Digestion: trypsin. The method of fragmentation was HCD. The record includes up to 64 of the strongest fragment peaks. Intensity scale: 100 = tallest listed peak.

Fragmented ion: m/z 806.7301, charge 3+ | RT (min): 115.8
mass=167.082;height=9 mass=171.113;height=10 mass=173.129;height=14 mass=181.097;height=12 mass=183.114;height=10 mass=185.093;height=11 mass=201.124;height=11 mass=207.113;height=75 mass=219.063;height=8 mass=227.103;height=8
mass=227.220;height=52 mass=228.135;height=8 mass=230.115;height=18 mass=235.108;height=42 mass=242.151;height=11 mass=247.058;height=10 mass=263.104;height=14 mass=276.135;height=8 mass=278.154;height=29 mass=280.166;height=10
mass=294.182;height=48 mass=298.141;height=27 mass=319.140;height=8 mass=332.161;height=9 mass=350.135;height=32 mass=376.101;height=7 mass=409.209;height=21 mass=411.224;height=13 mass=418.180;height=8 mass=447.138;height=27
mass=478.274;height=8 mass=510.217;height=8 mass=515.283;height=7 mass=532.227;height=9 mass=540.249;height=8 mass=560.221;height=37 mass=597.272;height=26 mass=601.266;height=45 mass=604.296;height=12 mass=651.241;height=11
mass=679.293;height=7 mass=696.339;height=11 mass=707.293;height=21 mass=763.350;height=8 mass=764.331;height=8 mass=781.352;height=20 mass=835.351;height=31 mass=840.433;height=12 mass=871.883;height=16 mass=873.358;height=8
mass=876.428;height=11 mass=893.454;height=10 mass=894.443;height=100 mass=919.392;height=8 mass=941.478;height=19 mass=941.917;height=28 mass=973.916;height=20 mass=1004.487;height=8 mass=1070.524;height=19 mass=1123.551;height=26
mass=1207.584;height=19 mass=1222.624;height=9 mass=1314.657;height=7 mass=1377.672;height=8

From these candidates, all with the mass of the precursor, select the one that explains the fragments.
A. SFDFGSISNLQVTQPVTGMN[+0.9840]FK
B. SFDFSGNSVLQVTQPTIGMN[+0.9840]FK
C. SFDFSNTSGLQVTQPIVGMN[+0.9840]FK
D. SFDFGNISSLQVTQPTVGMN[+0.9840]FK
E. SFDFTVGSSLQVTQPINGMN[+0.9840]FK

D
Tally of matched b and y ions: 9 for A, 6 for B, 7 for C, 11 for D and 7 for E.

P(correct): 99%
Fragment ions:
y2	294.182
y3	409.209
y4	540.249
y5	597.272
y6	696.339
y8	894.443
y10	1123.551
y11	1222.624
b2	235.108
b3	350.135
b7	781.352
y8-18	876.428
y9-18	1004.487
b6-17	651.241
b7-18	763.350
b7-17	764.331
a2	207.113
int FGN	319.140
int PTVGMN[+0.9840]	601.266